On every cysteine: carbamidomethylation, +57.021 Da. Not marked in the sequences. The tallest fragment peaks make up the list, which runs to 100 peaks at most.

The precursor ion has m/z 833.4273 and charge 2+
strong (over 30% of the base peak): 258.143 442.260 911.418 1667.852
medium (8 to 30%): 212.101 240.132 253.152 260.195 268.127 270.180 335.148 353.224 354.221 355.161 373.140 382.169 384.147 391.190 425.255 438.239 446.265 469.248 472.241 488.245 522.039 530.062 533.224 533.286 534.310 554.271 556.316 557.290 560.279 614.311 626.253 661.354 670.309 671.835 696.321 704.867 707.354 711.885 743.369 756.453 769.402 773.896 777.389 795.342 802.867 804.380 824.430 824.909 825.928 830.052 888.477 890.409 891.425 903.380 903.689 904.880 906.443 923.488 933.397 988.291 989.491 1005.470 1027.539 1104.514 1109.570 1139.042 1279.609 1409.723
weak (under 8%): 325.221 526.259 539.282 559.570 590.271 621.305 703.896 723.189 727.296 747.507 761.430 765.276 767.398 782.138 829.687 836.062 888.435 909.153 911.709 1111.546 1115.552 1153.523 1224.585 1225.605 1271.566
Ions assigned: 260.195 (y2) | 446.265 (y4) | 533.286 (y5) | 661.354 (y6) | 923.488 (y8) | 1109.570 (y9) | 1224.585 (y10) | 704.867 (y12++) | 258.143 (b2) | 442.260 (b4) | 557.290 (b5) | 743.369 (b6) | 906.443 (b7) | 240.132 (b2-H2O) | 353.224 (b3-H2O) | 539.282 (b5-H2O) | 888.435 (b7-H2O) | 1115.552 (b9-H2O) | 824.430 (p-H2O++) | 824.909 (p-NH3++)
Best match: EKLADWYVQSEGLK (very strong)
Mods: none
Calculated monoisotopic mass: 1664.8410 Da
Matched intensity: 27%
Cleavages seen: 9 of 13
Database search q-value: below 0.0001
Measured neutral mass: 1664.840 Da
Residues the ladder does not order: E1-K2, L3-A4, E11-G12, L13-K14

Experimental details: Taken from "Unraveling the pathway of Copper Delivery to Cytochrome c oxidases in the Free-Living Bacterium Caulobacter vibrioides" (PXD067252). Species of origin: Caulobacter vibrioides NA1000. Experimental condition: strain: NA1000; material: whole cells. The digest was prepared with trypsin. For these measurements the instrument was timsTOF Pro.